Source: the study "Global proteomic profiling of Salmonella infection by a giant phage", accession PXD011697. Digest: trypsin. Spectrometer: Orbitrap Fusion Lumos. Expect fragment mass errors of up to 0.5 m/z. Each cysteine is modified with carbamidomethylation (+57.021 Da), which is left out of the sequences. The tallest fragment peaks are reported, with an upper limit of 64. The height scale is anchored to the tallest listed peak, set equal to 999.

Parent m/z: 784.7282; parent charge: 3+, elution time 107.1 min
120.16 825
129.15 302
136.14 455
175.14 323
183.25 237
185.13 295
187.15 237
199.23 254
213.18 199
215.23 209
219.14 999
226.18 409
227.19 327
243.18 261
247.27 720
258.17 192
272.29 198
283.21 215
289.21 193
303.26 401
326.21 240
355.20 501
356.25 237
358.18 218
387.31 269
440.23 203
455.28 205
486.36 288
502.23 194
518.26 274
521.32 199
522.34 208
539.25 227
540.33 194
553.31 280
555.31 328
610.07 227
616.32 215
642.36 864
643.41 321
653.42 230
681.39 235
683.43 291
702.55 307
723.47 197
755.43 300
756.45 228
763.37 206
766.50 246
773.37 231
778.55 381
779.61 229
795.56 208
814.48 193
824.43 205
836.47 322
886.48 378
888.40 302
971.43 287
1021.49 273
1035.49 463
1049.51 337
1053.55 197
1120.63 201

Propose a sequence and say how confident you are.
FVLEDKLIM[Oxidation]LVFDAM[Oxidation]HDGAR
Est. probability: 99%

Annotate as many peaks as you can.
mz,ion
219.14,a2
120.16,Imm-F
247.27,b2
1035.49,y9
303.26,y3
555.31,y5
175.14,y1
888.40,y8
553.31,b9²⁺
518.26,y9²⁺
387.31,y7²⁺
773.37,y7
610.07,b10²⁺
1053.55,y18²⁺

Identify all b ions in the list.
b2, b9 and b10.